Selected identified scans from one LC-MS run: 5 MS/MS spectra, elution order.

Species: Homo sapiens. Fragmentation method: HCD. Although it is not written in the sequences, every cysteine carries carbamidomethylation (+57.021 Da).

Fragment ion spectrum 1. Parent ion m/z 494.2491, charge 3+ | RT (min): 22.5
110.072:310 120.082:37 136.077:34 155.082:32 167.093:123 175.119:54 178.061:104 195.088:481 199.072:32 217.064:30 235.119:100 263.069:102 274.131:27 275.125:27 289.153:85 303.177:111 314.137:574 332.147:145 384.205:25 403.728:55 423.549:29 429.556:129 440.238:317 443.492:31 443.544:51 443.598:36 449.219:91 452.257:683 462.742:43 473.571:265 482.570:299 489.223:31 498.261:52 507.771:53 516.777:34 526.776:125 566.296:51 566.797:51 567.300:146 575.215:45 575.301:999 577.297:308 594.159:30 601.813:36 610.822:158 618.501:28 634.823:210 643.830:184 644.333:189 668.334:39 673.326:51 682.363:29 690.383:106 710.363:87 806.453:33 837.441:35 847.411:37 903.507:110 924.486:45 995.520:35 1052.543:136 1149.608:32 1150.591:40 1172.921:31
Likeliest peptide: GHHPGASFLHHQR
Probability correct: 99%
Monoisotopic mass: 1479.7232 Da
Intensity explained: 64%
Order not fixed by the main ion series: G1-H2
Interpreted peaks:
110.072  immonium H
120.082  immonium F
155.082  internal PG
167.093  a2
175.119  y1
195.088  b2
235.119  internal HP
275.125  internal HH
289.153  y4++
303.177  y2
314.137  b3-H2O
332.147  b3
429.556  y11+++
440.238  y3
462.742  y7++
498.261  y8++
526.776  y9++
566.296  y10-H2O++
566.797  y10-H2O++ 13C
575.301  y10++
577.297  y4
634.823  y11-H2O++
643.830  y11++
644.333  y11++ 13C
690.383  y5
837.441  y6
924.486  y7
995.520  y8
1052.543  y9
1149.608  y10

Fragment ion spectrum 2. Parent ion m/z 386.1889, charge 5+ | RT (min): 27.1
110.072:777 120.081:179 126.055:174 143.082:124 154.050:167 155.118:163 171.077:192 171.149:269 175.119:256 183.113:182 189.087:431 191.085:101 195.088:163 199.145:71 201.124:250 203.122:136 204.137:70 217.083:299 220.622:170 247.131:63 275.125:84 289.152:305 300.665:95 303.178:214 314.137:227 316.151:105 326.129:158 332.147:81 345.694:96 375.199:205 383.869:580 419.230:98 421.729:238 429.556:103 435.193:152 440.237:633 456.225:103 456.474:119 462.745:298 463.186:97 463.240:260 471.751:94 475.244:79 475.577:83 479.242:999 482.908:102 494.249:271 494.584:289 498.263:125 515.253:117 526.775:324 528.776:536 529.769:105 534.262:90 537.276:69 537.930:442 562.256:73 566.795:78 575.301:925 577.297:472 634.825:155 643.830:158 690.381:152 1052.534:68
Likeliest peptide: SEVMGHHPGASFLHHQR
Probability correct: 99%
Monoisotopic mass: 1925.9067 Da
Intensity explained: 61%
Order not fixed by the main ion series: S1-E2
Interpreted peaks:
110.072  immonium H
120.081  immonium F
175.119  y1
189.087  a2
195.088  internal GH
217.083  b2
220.622  y3++
247.131  internal HH-CO
275.125  internal HH
289.152  y4++
303.178  y2
316.151  b3
326.129  internal MGH
332.147  internal GHH
345.694  y5++
383.869  y10+++
419.230  y6++
429.556  y11+++
440.237  y3
462.745  y7++
463.186  internal MGHH
475.244  y12+++
475.577  y12+++ 13C
494.249  y13+++
494.584  y13+++ 13C
498.263  y8++
526.775  y9++
537.930  y14+++
575.301  y10++
577.297  y4
634.825  y11-H2O++
643.830  y11++
690.381  y5
1052.534  y9

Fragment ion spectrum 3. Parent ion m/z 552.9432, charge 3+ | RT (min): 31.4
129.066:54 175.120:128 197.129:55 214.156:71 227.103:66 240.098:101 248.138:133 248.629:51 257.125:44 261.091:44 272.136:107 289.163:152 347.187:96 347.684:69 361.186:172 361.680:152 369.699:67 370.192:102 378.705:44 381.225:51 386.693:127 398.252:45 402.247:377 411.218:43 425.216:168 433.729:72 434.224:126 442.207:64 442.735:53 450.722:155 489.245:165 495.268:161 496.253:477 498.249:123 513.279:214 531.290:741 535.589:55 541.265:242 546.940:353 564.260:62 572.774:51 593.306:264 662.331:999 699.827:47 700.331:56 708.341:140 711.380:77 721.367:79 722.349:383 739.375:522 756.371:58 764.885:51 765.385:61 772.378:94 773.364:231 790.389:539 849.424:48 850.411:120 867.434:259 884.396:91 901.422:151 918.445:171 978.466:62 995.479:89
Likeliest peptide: QLRDPEQQMELNR
Probability correct: 99%
Monoisotopic mass: 1655.8050 Da
Intensity explained: 88%
Order not fixed by the main ion series: P5-E6
Interpreted peaks:
175.120  y1
214.156  a2
227.103  internal PE
248.138  b4-H2O++
248.629  b4-NH3++
257.125  internal QQ
261.091  internal ME
272.136  y2-NH3
289.163  y2
361.186  b6-H2O++
361.680  b6-NH3++
370.192  b6++
381.225  b3-NH3
386.693  y6-H2O++
398.252  b3
402.247  y3
425.216  b7-H2O++
434.224  b7++
450.722  y7-H2O++
489.245  b8-H2O++
495.268  b4-H2O
496.253  b4-NH3
498.249  b8++
513.279  b4
531.290  y4
546.940  parent-H2O+++
564.260  y9-NH3++
572.774  y9++
593.306  b5-NH3
662.331  y5
699.827  y11-NH3++
700.331  y11-NH3++ 13C
708.341  y11++
711.380  a6
721.367  b6-H2O
722.349  b6-NH3
739.375  b6
756.371  y12-NH3++
764.885  y12++
765.385  y12++ 13C
772.378  y6-H2O
773.364  y6-NH3
790.389  y6
849.424  b7-H2O
850.411  b7-NH3
867.434  b7
901.422  y7-NH3
918.445  y7
978.466  b8-NH3

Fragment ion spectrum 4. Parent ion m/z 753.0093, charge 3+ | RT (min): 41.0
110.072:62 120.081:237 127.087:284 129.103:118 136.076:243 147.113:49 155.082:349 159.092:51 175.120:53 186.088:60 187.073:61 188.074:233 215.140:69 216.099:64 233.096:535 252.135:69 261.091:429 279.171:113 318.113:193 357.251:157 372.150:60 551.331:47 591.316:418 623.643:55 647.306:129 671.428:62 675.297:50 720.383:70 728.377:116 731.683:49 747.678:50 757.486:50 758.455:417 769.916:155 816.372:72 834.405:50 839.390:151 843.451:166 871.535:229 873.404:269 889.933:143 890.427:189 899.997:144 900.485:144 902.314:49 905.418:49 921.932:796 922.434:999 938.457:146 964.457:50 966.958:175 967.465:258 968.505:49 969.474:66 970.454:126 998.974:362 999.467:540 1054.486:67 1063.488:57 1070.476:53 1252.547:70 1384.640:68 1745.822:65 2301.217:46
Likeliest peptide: MEGPPPTYSEVM(ox)GHHPGASFL
Probability correct: 90%
Monoisotopic mass: 2255.9980 Da
Intensity explained: 58%
Order not fixed by the main ion series: P6-Y8, S9-H14, P16-S19, F20-L21
Interpreted peaks:
110.072  immonium H
120.081  immonium F
136.076  immonium Y
216.099  internal GAS
233.096  a2
252.135  internal GPP
261.091  b2
279.171  y2
318.113  b3
591.316  y6
647.306  y18+++
675.297  internal PPTYSE
728.377  y7
873.404  y16++
889.933  y17-CH4SO++
921.932  y17++
922.434  y17++ 13C
938.457  y18-CH4SO++
970.454  y18++
998.974  y19++
999.467  y19++ 13C
1054.486  y20-H2O++
1063.488  y20++
1384.640  y13

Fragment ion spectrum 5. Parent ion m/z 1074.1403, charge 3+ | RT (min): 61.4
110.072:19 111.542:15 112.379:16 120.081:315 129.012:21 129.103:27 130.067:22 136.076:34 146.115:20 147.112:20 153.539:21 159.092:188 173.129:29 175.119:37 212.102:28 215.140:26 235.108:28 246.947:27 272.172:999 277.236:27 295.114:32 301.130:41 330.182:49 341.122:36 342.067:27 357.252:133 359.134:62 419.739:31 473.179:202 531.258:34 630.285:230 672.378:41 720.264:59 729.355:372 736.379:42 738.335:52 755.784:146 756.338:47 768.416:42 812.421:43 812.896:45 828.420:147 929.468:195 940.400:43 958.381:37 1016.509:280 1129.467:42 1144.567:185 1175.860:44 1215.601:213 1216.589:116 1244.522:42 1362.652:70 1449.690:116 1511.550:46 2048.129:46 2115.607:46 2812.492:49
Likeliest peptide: GWNPSVCM(ox)NFCAAFLSFAQSTVVQDDPR
Probability correct: 90%
Monoisotopic mass: 3219.4212 Da
Intensity explained: 64%
Order not fixed by the main ion series: G1-L15, Q24-D26
Interpreted peaks:
120.081  immonium F
159.092  immonium W
175.119  y1
212.102  internal NP
235.108  internal SF
272.172  y2
301.130  internal WN
341.122  b3-NH3
630.285  y5
729.355  y6
828.420  y7
929.468  y8
1016.509  y9
1144.567  y10
1215.601  y11
1362.652  y12
1449.690  y13